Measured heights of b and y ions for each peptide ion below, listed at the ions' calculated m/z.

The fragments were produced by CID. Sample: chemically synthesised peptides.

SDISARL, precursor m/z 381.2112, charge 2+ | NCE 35
  132.102;4 "y1"
  203.066;22 "b2"
  223.640;1 "y4(2+)"
  280.182;11 "y5(2+)"
  288.203;11 "y2"
  315.664;4 "b6(2+)"
  316.150;39 "b3"
  337.695;1 "y6(2+)"
  359.240;24 "y3"
  403.182;11 "b4"
  446.272;100 "y4"
  474.219;1 "b5"
  559.356;48 "y5"
  630.321;13 "b6"
  674.383;1 "y6"

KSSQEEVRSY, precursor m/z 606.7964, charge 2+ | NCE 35
  182.081;1 "y1"
  216.134;7 "b2"
  269.113;4 "y2"
  303.166;3 "b3"
  327.166;2 "y5(2+)"
  345.159;2 "b6(2+)"
  394.693;1 "b7(2+)"
  425.214;26 "y3"
  431.225;2 "b4"
  472.743;27 "b8(2+)"
  499.233;2 "y8(2+)"
  516.259;22 "b9(2+)"
  524.283;67 "y4"
  560.267;7 "b5"
  653.325;34 "y5"
  689.310;23 "b6"
  782.368;34 "y6"
  788.378;11 "b7"
  910.427;18 "y7"
  944.480;2 "b8"
  997.458;57 "y8"
  1031.512;1 "b9"
  1084.491;100 "y9"

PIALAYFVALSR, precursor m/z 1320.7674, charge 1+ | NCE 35
  395.265;9 "b4"
  446.272;8 "y4"
  466.302;29 "b5"
  545.341;13 "y5"
  629.366;51 "b6"
  692.409;17 "y6"
  776.434;100 "b7"
  855.472;18 "y7"
  875.503;74 "b8"
  926.509;23 "y8"
  946.540;96 "b9"
  1039.594;18 "y9"
  1059.624;32 "b10"
  1110.631;18 "y10"
  1146.656;19 "b11"
  1223.715;10 "y11"

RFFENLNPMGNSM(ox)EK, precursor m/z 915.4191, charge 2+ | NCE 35
  276.155;2 "y2"
  304.177;3 "b2"
  423.191;6 "y3"
  451.245;6 "b3"
  455.194;2 "y8(2+)"
  461.233;2 "b7(2+)"
  510.223;4 "y4"
  512.215;2 "y9(2+)"
  568.757;2 "y10(2+)"
  575.279;1 "b9(2+)"
  580.288;24 "b4"
  603.790;1 "b10(2+)"
  624.266;6 "y5"
  625.779;3 "y11(2+)"
  681.287;15 "y6"
  690.300;2 "y12(2+)"
  694.331;11 "b5"
  704.327;4 "b12(2+)"
  807.415;42 "b6"
  812.328;9 "y7"
  837.369;2 "y14(2+)"
  842.366;18 "b14(2+)"
  909.380;10 "y8"
  921.458;100 "b7"
  1018.510;6 "b8"
  1023.423;17 "y9"
  1136.507;4 "y10"
  1149.551;22 "b9"
  1206.572;11 "b10"
  1250.550;14 "y11"
  1320.615;18 "b11"
  1379.593;5 "y12"
  1407.647;6 "b12"
  1526.661;3 "y13"
  1554.683;5 "b13"
  1673.730;2 "y14"
  1683.725;7 "b14"

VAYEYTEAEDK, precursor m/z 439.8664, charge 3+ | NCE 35
  147.113;8 "y1"
  171.113;100 "b2"
  196.095;1 "y3(2+)"
  231.613;1 "y4(2+)"
  262.140;47 "y2"
  296.135;3 "y5(2+)"
  334.176;4 "b3"
  346.659;3 "y6(2+)"
  391.182;6 "y3"
  428.190;52 "y7(2+)"
  462.219;16 "y4"
  463.219;7 "b4"
  574.243;23 "y9(2+)"
  591.262;18 "y5"
  609.762;3 "y10(2+)"
  626.282;2 "b5"
  692.310;1 "y6"
  727.330;2 "b6"
  855.373;1 "y7"
  856.372;1 "b7"
  984.416;1 "y8"
  1056.452;1 "b9"

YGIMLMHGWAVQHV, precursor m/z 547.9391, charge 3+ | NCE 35
  221.092;7 "b2"
  241.640;1 "y4(2+)"
  255.145;1 "y2"
  277.158;1 "y5(2+)"
  334.176;9 "b3"
  370.198;1 "y6(2+)"
  383.204;2 "y3"
  398.709;1 "y7(2+)"
  423.704;1 "b7(2+)"
  452.214;2 "b8(2+)"
  465.217;4 "b4"
  467.238;8 "y8(2+)"
  482.272;4 "y4"
  532.758;15 "y9(2+)"
  553.309;2 "y5"
  578.301;3 "b5"
  580.773;3 "b10(2+)"
  589.300;28 "y10(2+)"
  630.307;1 "b11(2+)"
  654.821;100 "y11(2+)"
  694.336;2 "b12(2+)"
  709.341;2 "b6"
  711.363;46 "y12(2+)"
  739.873;53 "y13(2+)"
  762.866;9 "b13(2+)"
  796.410;3 "y7"
  846.400;1 "b7"
  903.422;1 "b8"
  933.469;1 "y8"
  1064.509;1 "y9"
  1089.501;1 "b9"
  1160.538;1 "b10"
  1177.594;1 "y10"

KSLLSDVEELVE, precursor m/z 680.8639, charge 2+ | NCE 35
  216.134;1 "b2"
  247.129;6 "y2"
  329.218;1 "b3"
  360.213;1 "y3"
  372.219;1 "b7(2+)"
  442.302;4 "b4"
  489.255;2 "y4"
  501.261;4 "b9(2+)"
  529.334;3 "b5"
  557.803;38 "b10(2+)"
  607.337;100 "b11(2+)"
  618.298;3 "y5"
  644.361;2 "b6"
  717.367;1 "y6"
  743.430;6 "b7"
  832.393;1 "y7"
  872.472;4 "b8"
  919.425;2 "y8"
  1001.515;14 "b9"
  1032.510;1 "y9"
  1114.599;41 "b10"
  1145.594;1 "y10"
  1213.667;8 "b11"
  1232.626;1 "y11"

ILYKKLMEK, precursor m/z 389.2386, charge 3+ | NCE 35
  147.113;16 "y1"
  204.102;1 "y3(2+)"
  227.175;17 "b2"
  276.155;9 "y2"
  323.718;4 "b5(2+)"
  324.691;6 "y5(2+)"
  380.260;63 "b6(2+)"
  390.239;1 "b3"
  407.196;5 "y3"
  445.780;5 "b7(2+)"
  470.270;100 "y7(2+)"
  518.334;38 "b4"
  520.280;30 "y4"
  526.812;41 "y8(2+)"
  646.429;5 "b5"
  648.375;9 "y5"
  759.513;1 "b6"
  776.470;1 "y6"
  890.553;1 "b7"

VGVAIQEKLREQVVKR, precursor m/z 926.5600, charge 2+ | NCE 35
  303.214;2 "y2"
  327.203;5 "b4"
  402.282;3 "y3"
  413.245;1 "b8(2+)"
  440.287;3 "b5"
  501.351;3 "y4"
  514.322;1 "y8(2+)"
  547.838;1 "b10(2+)"
  568.345;2 "b6"
  578.370;16 "y9(2+)"
  612.359;6 "b11(2+)"
  629.409;23 "y5"
  642.891;3 "y10(2+)"
  676.388;3 "b12(2+)"
  697.388;6 "b7"
  706.920;3 "y11(2+)"
  725.922;4 "b13(2+)"
  758.452;18 "y6"
  763.462;4 "y12(2+)"
  775.457;7 "b14(2+)"
  798.981;6 "y13(2+)"
  825.483;4 "b8"
  839.504;19 "b15(2+)"
  848.515;26 "y14(2+)"
  877.026;8 "y15(2+)"
  914.553;2 "y7"
  938.567;5 "b9"
  1027.637;3 "y8"
  1094.668;11 "b10"
  1155.732;10 "y9"
  1223.711;28 "b11"
  1284.775;2 "y10"
  1351.769;8 "b12"
  1412.833;1 "y11"
  1450.838;9 "b13"
  1525.917;1 "y12"
  1549.906;11 "b14"
  1596.954;1 "y13"
  1678.001;100 "b15"
  1696.023;6 "y14"